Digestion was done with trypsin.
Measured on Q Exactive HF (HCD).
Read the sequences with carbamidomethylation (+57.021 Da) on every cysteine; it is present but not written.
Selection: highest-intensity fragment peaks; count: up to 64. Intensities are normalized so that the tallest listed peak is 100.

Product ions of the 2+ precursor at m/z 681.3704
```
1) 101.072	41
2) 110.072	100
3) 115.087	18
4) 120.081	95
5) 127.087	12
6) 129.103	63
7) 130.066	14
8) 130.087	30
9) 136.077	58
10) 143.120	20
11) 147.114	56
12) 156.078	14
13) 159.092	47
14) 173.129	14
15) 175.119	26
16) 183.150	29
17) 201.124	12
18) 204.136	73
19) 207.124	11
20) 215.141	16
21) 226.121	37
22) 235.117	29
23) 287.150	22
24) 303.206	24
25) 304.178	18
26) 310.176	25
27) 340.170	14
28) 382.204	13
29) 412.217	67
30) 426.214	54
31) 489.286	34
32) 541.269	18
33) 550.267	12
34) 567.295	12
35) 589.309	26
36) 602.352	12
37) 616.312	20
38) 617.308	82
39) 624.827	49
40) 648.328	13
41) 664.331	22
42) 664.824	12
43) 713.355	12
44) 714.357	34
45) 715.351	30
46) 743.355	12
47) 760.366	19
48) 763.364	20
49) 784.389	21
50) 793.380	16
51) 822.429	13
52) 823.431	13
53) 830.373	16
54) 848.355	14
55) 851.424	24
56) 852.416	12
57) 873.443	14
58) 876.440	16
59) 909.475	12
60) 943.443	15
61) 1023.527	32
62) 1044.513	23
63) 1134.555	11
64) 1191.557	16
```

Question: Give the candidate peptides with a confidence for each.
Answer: {"LPQNSGYIWVGK": "very strong"}

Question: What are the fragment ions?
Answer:
101.07  Q immonium
129.10  y1-H2O
130.09  y1-NH3
136.08  Y immonium
147.11  y1
159.09  W immonium
183.15  a2
204.14  y2
303.21  y3
489.29  y4
567.30  y10-H2O++
616.31  y11-NH3++
624.83  y11++
760.37  b7
873.44  b8
1023.53  y9
1134.56  y10-NH3
Another precursor seems to contribute: FRPSEPHFTLDGNSFYK, charge 3, m/z 681.34; its peaks: b2 304.18, y2 310.18, b5 617.31, b6 714.36, y6 715.35, y7 830.37, b7 851.42, y9 1044.51